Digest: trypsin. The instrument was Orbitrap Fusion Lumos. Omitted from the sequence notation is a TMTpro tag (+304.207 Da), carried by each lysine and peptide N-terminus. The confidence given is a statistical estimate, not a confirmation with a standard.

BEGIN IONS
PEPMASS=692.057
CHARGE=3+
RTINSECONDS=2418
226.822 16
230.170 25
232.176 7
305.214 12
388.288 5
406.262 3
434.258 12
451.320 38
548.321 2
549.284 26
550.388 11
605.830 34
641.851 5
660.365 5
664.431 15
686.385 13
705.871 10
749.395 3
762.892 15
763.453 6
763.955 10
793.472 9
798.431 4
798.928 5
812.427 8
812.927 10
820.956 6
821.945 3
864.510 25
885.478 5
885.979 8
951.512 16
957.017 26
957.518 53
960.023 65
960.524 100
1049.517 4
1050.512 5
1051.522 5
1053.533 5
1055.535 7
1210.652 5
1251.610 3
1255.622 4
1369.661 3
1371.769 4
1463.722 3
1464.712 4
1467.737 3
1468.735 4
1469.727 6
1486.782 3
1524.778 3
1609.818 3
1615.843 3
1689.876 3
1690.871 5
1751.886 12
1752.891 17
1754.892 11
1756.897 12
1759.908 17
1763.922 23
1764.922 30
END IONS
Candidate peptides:
1) EDNKDAENVK [confident]
Chemical formula: C70[13C]21H151N17[15N]6O30
Theoretical neutral mass: 2073.1524 Da
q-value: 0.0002
Interpreted peaks: y1 (451.320), b5^2+ (605.830), b2 (549.284), y5 (864.510), y3 (664.431), b8^2+ (762.892), precursor-NH3^3+ (686.385), b1 (434.258), whole tag (305.214), y2 (550.388), b9^2+ isotope (812.927), b7^2+ (705.871), y4 (793.472), b9^2+ (812.427), y9^2+ (820.956), b5 (1210.652), b8 (1524.778), a1 (406.262), b4^2+ (548.321)